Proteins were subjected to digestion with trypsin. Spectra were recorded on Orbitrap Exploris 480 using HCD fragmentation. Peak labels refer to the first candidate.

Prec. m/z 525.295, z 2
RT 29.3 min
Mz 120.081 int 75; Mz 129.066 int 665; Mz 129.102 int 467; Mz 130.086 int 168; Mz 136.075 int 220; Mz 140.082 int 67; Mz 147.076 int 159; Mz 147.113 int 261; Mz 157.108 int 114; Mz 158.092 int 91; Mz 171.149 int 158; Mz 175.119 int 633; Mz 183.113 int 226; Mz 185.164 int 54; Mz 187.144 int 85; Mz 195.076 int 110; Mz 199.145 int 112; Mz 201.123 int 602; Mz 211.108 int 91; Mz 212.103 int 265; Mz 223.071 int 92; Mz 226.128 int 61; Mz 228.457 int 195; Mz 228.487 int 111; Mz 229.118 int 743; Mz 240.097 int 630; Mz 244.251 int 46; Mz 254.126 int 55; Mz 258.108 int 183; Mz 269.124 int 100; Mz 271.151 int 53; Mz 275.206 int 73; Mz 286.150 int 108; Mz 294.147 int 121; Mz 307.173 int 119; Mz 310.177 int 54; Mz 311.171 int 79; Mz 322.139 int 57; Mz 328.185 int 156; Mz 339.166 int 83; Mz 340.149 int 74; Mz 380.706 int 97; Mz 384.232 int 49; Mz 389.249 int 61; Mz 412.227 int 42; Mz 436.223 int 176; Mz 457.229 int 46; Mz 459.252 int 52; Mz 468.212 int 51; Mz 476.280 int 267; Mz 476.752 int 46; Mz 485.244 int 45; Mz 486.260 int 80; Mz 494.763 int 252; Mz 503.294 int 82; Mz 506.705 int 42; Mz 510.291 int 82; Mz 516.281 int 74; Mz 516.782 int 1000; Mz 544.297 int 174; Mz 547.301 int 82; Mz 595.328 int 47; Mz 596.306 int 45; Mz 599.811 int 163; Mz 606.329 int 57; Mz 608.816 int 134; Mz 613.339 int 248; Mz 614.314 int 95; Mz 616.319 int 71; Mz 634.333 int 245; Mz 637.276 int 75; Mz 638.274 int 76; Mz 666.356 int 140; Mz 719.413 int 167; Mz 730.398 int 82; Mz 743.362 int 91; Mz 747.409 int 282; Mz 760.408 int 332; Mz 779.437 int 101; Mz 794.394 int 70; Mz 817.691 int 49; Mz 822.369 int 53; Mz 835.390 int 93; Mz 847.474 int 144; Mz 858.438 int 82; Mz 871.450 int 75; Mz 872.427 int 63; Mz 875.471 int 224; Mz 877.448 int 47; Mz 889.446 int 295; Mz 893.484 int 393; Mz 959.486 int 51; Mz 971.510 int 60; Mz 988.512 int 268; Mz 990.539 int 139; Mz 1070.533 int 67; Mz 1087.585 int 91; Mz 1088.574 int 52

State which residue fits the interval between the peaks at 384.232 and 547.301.
Taking the difference yields 163.069, in agreement with tyrosine (Y), residue mass 163.063.

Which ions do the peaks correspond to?
Y immonium (136.08); y1-H2O (157.11); y1-NH3 (158.09); y1 (175.12); b2-NH3 (254.13); b2 (271.15); y2-NH3 (286.15); b3 (384.23); y4-NH3 (486.26); y4 (503.29); parent-NH3++ (516.78); b4 (547.30); b5-H2O (616.32); b5 (634.33); y5 (666.36); b6 (747.41); y6 (779.44); a7 (847.47); b7-NH3 (858.44); b7 (875.47); y7 (893.48)

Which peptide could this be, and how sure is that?
RNIYSLQR [very high]
Likely co-fragmented peptide: EQVEVVEFHSNKK (3+, m/z 524.94): y1 (147.11); b2 (258.11); y2 (275.21); y3 (389.25); y4 (476.28); y5 (613.34); y6 (760.41); y7 (889.45); y9 (1087.59)